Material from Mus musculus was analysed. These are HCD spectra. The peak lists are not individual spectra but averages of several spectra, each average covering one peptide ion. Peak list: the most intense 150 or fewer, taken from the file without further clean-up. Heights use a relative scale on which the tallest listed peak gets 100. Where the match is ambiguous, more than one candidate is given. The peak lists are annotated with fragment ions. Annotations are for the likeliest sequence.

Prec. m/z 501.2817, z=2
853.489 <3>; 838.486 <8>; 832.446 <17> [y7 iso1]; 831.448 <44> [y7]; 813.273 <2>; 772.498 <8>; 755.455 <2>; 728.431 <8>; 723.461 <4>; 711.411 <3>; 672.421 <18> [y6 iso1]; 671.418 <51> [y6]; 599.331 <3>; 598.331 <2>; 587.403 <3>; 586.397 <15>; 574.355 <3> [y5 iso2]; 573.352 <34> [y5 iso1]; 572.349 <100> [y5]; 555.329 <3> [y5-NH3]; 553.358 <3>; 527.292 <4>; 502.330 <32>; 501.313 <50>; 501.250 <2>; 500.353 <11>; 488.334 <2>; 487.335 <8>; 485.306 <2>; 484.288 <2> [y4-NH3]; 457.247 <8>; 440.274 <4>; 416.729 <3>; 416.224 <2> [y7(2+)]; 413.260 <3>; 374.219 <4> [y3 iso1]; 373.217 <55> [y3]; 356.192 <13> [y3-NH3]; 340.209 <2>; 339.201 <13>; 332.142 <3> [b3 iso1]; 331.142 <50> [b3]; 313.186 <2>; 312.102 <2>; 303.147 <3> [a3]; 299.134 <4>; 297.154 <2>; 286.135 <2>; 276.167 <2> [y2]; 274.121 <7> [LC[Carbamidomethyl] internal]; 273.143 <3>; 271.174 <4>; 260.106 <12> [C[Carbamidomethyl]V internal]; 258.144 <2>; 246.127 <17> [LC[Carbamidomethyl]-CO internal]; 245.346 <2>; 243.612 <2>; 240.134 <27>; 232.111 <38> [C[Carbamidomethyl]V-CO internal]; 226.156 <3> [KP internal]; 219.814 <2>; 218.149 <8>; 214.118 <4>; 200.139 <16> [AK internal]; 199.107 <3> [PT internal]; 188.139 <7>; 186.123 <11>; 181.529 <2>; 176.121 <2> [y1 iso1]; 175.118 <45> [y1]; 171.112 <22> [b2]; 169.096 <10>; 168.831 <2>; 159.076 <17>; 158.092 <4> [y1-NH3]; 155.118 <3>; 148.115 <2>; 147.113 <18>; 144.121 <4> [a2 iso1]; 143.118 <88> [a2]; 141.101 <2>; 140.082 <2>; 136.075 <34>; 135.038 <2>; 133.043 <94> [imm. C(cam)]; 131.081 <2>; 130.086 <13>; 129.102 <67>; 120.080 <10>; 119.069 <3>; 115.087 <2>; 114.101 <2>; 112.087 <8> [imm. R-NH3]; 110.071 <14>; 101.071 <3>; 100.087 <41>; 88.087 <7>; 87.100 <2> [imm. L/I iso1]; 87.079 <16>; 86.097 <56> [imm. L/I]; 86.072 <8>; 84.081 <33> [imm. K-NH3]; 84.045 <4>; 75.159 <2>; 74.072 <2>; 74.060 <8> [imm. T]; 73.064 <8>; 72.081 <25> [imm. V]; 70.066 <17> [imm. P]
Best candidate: GLC[Carbamidomethyl]VAKPTR [0.99]
Molecular formula: C42H76N14O12S | Calculated mass: 1000.5488 Da | Share of listed intensity explained: 61% | Cleavages seen: 6 of 8 | Residues whose order the peaks leave open: G1-L2, A5-K6